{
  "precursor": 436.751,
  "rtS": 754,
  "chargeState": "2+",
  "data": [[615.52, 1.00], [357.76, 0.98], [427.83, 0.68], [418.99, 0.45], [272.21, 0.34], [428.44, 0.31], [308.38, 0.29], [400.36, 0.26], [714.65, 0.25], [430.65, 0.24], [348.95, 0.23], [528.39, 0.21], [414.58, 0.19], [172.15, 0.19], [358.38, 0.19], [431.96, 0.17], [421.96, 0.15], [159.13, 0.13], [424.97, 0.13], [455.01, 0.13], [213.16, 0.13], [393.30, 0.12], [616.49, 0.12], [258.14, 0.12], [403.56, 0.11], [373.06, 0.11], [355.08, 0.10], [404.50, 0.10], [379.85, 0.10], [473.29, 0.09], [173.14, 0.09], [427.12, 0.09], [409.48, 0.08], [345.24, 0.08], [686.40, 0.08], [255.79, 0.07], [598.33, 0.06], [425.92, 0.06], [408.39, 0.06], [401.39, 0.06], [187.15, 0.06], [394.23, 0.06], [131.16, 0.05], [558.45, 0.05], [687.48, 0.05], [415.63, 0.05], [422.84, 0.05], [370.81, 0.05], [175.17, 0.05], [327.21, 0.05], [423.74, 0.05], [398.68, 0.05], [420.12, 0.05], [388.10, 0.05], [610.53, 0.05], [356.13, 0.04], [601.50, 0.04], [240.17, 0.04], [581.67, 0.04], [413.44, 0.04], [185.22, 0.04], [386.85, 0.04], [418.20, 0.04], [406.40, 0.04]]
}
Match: SAVSQKPR (confident)
Formula: C36H65N13O12; Calculated monoisotopic mass: 871.4876 Da; Cleavages seen: 7 of 7; Source protein: Carboxy-terminal domain RNA polymerase II polypeptide A small phosphatase 1 (Ctdsp1, P58466); Location: 27-34; Order not fixed by the main ion series: none
Marked peaks:
m/z 131.16: a2
m/z 159.13: b2
m/z 175.17: y1
m/z 240.17: b3-H2O
m/z 258.14: b3
m/z 272.21: y2
m/z 308.38: y5++
m/z 327.21: b4-H2O
m/z 345.24: b4
m/z 357.76: y6++
m/z 393.30: y7++
m/z 400.36: y3
m/z 401.39: y3 iso1
m/z 427.83: p-H2O++
m/z 473.29: b5
m/z 528.39: y4
m/z 598.33: y5-NH3
m/z 601.50: b6
m/z 615.52: y5
m/z 616.49: y5 iso1

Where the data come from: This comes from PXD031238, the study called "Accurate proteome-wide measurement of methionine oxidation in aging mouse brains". The biological material was derived from Mus musculus. Sample conditions: strain: C57BL/6; material: brain cortex. The enzyme used for digestion was trypsin. Precursors were fragmented using CID; instrument: Orbitrap Fusion Lumos. The fragment scans are low resolution (about ±0.5 m/z).